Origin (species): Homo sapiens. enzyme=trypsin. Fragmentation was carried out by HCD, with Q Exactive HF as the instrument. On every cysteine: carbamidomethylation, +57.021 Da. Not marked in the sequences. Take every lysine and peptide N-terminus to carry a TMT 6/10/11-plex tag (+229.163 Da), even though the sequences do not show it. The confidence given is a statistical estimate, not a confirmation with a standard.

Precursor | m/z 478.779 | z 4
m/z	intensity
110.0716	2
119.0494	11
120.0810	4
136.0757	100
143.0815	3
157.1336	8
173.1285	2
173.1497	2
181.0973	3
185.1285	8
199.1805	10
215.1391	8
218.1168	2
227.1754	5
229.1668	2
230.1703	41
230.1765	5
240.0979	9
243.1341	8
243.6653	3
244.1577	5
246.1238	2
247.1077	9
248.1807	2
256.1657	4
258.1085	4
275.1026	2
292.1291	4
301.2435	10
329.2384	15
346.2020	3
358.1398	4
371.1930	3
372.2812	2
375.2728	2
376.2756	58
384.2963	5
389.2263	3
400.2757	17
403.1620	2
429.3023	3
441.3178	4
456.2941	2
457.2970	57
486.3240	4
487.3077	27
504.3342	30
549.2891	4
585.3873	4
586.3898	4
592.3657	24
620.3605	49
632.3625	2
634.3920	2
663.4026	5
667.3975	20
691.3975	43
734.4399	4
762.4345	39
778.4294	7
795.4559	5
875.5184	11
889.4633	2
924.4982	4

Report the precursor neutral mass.
It is 1911.087 Da, since (m/z − 1.00728) × 4 gives that value.

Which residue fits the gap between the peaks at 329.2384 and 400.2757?
The distance between the peaks is 71.0373, which fits the residue mass of alanine (A), 71.0371.

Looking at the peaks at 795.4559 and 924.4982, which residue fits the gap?
The gap is 129.0423, which matches glutamate (E), residue mass 129.0426.

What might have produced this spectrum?
VAGYAALLEQYQK, probability 0.99

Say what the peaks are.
{"136.0757": "imm(Y)", "143.0815": "AA internal", "157.1336": "AL-CO internal", "185.1285": "AL internal", "199.1805": "LL-CO internal", "215.1391": "LE-CO internal", "227.1754": "LL internal", "230.1703": "cleaved tag", "240.0979": "EQ-H2O internal", "243.1341": "LE internal", "244.1577": "y2-NH3^2", "256.1657": "AAL internal", "258.1085": "EQ internal", "292.1291": "QY internal", "301.2435": "a1", "329.2384": "b1", "371.1930": "LEQ internal", "372.2812": "a2", "376.2756": "y1", "400.2757": "b2", "429.3023": "a3", "457.2970": "b3", "486.3240": "y2-H2O", "487.3077": "y2-NH3", "504.3342": "y2", "592.3657": "a4", "620.3605": "b4", "663.4026": "a5", "667.3975": "y3", "691.3975": "b5", "734.4399": "a6", "762.4345": "b6", "778.4294": "y4-NH3", "795.4559": "y4", "875.5184": "b7", "924.4982": "y5"}

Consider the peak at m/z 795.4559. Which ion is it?
m/z 795.4559 is due to y4, that is, the last 4 residues (QYQK), charge 1+.

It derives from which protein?
Alpha-soluble NSF attachment protein (NAPA, P54920), residues 168 to 180.

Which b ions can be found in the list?
b1, b2, b3, b4, b5, b6 and b7.